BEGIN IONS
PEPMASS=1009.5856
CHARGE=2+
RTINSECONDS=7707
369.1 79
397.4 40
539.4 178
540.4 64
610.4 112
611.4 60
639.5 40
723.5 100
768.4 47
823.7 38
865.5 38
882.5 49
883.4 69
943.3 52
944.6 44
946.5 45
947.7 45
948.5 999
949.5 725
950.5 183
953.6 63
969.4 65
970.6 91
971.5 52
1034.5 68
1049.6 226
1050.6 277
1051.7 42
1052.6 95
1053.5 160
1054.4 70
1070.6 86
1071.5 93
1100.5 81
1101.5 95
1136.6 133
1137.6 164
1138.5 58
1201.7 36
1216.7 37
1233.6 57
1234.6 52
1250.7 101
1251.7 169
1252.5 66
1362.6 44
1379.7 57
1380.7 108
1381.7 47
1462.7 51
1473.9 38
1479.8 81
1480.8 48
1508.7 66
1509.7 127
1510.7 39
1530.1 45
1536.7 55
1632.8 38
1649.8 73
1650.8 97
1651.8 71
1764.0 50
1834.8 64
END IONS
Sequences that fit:
- VLALLEENSTPQLAGILAR[+10.0083], 0.99
Molecular formula: C83[13C]6H154N20[15N]4O28 | Mass error: +5.9 ppm | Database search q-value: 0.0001 | Protein match: Polyamine deacetylase HDAC10 (HDAC10, Q969S8) | Position in protein: 605-623 | Observed mass: 2017.157 Da | Residues the ladder does not order: V1-L4, P11-Q12, L17-R19
Marked peaks:
397.4  b4+
539.4  y5+
540.4  y5+ M+1
610.4  y6+
639.5  b6+
723.5  y7+
768.4  b7+
865.5  b8-NH3+
882.5  b8+
948.5  y9+
949.5  y9+ M+1
969.4  b9+
1049.6  y10+
1052.6  b10-H2O+
1053.5  b10-NH3+
1054.4  b10-NH3+ M+1
1070.6  b10+
1136.6  y11+
1233.6  y12-NH3+
1234.6  y12-NH3+ M+1
1250.7  y12+
1362.6  y13-NH3+
1379.7  y13+
1380.7  a13+
1479.8  b14+
1480.8  b14+ M+1
1508.7  y14+
1536.7  b15+
1632.8  b16-NH3+
1649.8  b16+

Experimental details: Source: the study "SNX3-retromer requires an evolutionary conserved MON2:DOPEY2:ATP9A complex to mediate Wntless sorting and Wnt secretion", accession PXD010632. Sampled organism(s): Homo sapiens. Recorded for this sample: strain: RPE-1; material: cell lysate; extract: GFP nanotrap immunoprecipitation; silac channels: GFP (light), GFP-SNX3 (medium), GFP-SNX12 (heavy). For digestion, trypsin was used. The mass spectrometer used was LTQ Orbitrap Velos, with CID as the fragmentation method. Fragment m/z values are accurate only to about 0.5.